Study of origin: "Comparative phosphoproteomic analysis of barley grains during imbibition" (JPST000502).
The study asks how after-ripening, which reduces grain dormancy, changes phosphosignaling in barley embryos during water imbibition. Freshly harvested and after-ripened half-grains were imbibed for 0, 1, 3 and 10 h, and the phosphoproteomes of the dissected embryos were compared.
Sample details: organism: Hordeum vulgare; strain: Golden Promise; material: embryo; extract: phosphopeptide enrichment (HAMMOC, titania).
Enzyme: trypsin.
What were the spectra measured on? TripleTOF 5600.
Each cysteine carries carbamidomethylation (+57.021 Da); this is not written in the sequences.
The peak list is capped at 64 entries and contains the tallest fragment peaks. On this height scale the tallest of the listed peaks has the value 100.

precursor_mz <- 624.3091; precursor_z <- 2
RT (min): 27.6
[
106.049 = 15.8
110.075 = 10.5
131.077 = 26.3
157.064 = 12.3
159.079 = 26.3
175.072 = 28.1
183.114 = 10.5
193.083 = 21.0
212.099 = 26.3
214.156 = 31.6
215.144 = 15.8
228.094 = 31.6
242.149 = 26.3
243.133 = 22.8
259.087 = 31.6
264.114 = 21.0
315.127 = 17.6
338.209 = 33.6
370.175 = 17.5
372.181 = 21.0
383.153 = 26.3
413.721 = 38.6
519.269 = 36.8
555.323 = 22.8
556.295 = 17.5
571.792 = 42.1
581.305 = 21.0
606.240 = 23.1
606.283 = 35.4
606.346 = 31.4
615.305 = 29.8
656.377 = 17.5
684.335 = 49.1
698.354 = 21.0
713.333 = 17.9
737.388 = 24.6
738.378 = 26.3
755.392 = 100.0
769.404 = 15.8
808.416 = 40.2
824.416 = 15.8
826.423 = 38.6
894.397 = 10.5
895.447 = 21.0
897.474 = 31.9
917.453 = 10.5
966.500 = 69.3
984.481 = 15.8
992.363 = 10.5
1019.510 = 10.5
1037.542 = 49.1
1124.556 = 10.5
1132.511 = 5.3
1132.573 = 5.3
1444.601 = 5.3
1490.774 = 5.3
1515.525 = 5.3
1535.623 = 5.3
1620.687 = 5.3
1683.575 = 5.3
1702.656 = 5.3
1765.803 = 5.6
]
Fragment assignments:
106.049  y1 +S
193.083  y2 +S
264.114  y3 +A
242.149  b2 +QL
755.392  b7
826.423  b8 +A
897.474  b9 +A
984.481  b10 +S
175.072  y2-H2O
338.209  b3-NH3
737.388  b7-H2O
738.378  b7-NH3
808.416  b8-H2O
966.500  b10-H2O
1037.542  b11-H2O
1124.556  b12-H2O
214.156  a2
615.305  prec-H2O²⁺
243.133  int(LE)
Best match: QLLEEAAAASASS
P(correct): 0.99
Order not fixed by the main ion series: Q1-L2, L3-A7